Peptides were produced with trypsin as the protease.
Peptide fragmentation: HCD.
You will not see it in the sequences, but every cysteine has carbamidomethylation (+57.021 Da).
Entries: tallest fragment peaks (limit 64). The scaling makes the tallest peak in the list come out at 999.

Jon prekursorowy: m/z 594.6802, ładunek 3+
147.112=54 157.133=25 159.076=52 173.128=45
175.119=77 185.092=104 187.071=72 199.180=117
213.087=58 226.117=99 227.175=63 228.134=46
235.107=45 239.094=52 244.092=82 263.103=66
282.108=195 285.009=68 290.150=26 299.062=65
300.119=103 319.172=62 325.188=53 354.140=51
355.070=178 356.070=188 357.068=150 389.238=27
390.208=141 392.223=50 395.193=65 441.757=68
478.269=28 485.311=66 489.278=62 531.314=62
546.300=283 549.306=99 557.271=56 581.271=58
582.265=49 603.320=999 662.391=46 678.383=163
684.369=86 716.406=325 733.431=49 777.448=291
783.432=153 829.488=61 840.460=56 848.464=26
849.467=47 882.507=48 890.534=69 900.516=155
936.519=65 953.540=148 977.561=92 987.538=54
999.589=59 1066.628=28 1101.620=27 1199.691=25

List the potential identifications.
LITQNNVVAIIGGVASGR
How sure: 99%

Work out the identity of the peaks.
m/z 175.119: y(1)
m/z 319.172: y(3)
m/z 390.208: y(4)
m/z 489.278: y(5)
m/z 546.300: y(6)
m/z 603.320: y(7)
m/z 716.406: y(8)
m/z 829.488: y(9)
m/z 900.516: y(10)
m/z 999.589: y(11)
m/z 227.175: b(2)
m/z 684.369: b(6)
m/z 783.432: b(7)
m/z 882.507: b(8)
m/z 953.540: b(9)
m/z 1066.628: b(10)
m/z 441.757: y(10)-H2O²⁺
m/z 936.519: b(9)-NH3
m/z 199.180: a(2)
m/z 159.076: internal AS
m/z 228.134: internal IGG
Probable second peptide in the scan: QQNIDFDADALAM[Oxidation]ALK/3 at m/z 593.96, with y(1) 147.112, y(4) 478.269, y(5) 549.306, y(6) 662.391, y(7) 733.431